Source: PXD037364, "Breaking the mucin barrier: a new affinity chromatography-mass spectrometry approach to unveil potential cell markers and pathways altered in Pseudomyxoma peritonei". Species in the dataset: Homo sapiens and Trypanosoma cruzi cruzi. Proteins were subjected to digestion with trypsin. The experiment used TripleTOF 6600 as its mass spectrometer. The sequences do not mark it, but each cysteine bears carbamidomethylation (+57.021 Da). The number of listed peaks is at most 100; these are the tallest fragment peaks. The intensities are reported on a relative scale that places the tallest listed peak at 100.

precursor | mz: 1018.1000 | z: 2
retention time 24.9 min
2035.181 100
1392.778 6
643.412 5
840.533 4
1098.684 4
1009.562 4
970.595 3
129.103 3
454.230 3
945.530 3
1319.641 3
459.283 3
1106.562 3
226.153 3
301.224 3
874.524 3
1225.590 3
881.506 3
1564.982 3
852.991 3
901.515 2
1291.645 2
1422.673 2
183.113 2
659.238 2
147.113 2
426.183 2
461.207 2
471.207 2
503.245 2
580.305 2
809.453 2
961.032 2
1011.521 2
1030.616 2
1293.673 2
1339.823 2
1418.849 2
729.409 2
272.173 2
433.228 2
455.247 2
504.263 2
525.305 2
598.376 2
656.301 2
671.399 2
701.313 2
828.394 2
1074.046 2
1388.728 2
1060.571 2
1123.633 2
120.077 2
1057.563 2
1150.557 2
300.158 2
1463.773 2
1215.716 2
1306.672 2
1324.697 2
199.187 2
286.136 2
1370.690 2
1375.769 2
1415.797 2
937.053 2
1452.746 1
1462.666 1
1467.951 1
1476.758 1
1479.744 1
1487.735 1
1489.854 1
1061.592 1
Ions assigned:
147.113 y1
459.283 y4
643.412 y6
970.595 y9
1098.684 y10
1339.823 y12
1467.951 y13
1564.982 y14
286.136 b3
809.453 b8
1392.778 b13
852.991 b16++
1375.769 b13-NH3
129.103 a2
2035.181 precursor
Leading candidate: VGEANPKLQKVLDALQAIK [probable, 90%]
Modifications: none | Precursor mass error: +0.8 ppm | Bonds covered: 11 of 18 | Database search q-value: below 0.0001 | Protein match: Carbonic anhydrase 1 (CA1, P00915) | Organism: Homo sapiens | Neutral mass: 2034.185 Da | Order not shown by the fragments: V1-E3, A4-N5, V11-D13, A14-L15, A17-I18